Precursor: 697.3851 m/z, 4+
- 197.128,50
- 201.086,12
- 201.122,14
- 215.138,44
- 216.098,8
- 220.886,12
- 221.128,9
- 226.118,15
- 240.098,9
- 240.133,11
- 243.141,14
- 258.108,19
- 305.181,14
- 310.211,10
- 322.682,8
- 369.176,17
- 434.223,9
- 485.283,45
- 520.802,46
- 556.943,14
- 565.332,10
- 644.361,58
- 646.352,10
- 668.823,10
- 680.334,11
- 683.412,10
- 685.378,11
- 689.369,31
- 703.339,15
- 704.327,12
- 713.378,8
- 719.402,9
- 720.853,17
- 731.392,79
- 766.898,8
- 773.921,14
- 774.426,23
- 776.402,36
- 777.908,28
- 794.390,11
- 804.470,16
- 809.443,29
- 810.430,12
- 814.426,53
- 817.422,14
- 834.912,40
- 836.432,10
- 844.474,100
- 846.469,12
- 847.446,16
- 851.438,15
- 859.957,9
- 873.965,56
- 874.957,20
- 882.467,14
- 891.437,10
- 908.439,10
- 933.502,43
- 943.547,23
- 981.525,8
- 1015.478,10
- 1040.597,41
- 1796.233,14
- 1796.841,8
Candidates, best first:
* TLVNKEEPPKELPAAEPVLSPLEGTK: 0.90
Elemental formula: C125H208N30O41
Error: -0.0 ppm
Explained intensity: 54%
Bonds covered: 12 of 25
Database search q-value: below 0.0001
Protein match: Polymerase delta-interacting protein 3 (POLDIP3, Q9BY77)
Residues: 256-281
Precursor neutral mass: 2785.511 Da
Order not fixed by the main ion series: T1-L2, V3-E6, P8-A14, P21-L22, G24-K26
Fragment assignments:
844.474 y8
731.392 y7
644.361 y6
873.965 b16(2+)
814.426 b7
197.128 b2-18
520.802 y10(2+)
215.138 b2
1040.597 y10
809.443 b15(2+)
774.426 b14(2+) M+1
943.547 y9
369.176 PAAE internal
201.122 LS internal
305.181 y3
773.921 b14(2+)
201.086 AE internal
685.378 b6
240.133 PAA internal
565.332 PPKEL internal
310.211 PVL internal
434.223 y4
322.682 y6(2+)
713.378 y7-18

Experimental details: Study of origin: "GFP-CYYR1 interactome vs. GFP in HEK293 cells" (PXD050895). Source organism: Homo sapiens. The study asks which proteins interact with the previously uncharacterised protein CYYR1. HEK293 cells were transfected with GFP-CYYR1 or GFP alone, and lysates were purified on GFP-Trap resin and compared by label-free quantitative proteomics, with five biological replicates per condition. Sample conditions: strain: HEK293; material: cell lysate; extract: GFP-Trap affinity pull-down. The peptides come from proteins digested with trypsin. Note that the data were acquired on Q Exactive HF-X with HCD fragmentation.